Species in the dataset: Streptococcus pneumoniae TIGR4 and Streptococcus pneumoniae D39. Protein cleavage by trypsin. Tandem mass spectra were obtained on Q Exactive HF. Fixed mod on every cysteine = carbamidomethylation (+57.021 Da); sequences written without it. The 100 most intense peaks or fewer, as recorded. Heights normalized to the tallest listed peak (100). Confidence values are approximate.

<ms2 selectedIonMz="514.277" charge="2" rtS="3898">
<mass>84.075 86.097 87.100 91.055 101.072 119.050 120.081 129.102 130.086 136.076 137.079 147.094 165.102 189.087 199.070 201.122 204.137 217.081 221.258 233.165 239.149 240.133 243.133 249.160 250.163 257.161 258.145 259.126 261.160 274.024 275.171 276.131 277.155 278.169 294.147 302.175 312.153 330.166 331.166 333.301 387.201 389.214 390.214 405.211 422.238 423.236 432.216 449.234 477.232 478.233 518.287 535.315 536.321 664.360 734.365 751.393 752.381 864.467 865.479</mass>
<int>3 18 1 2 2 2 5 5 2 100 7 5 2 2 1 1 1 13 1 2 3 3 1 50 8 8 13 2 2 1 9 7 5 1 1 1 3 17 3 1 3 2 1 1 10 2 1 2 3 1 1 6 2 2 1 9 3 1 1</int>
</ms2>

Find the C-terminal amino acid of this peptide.
That is lysine (K).

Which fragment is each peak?
275.17 -> y2 +QK | 422.24 -> y3 +F | 535.32 -> y4 +L | 664.36 -> y5 +E | 751.39 -> y6 +S | 864.47 -> y7 +L | 277.16 -> b2 +YL | 129.10 -> y1-H2O | 130.09 -> y1-NH3 | 257.16 -> y2-H2O | 258.15 -> y2-NH3 | 405.21 -> y3-NH3 | 518.29 -> y4-NH3 | 734.37 -> y6-NH3 | 249.16 -> a2 | 189.09 -> SE-CO internal | 199.07 -> SE-H2O internal | 201.12 -> LS internal | 217.08 -> SE internal | 233.17 -> LF-CO internal | 243.13 -> EL internal | 261.16 -> LF internal | 276.13 -> FQ internal | 312.15 -> LSE-H2O internal | 330.17 -> LSE internal | 389.21 -> LFQ internal | 477.23 -> SELF internal | 86.10 -> immonium L/I | 101.07 -> immonium Q | 120.08 -> immonium F | 136.08 -> immonium Y | 87.10 -> immonium L/I+i | 137.08 -> immonium Y+i | 250.16 -> a2+i | 331.17 -> LSE internal+i | 390.21 -> LFQ internal+i | 478.23 -> SELF internal+i | 536.32 -> y4+i

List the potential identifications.
1. YLSELFQK | 99%

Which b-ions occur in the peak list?
b2.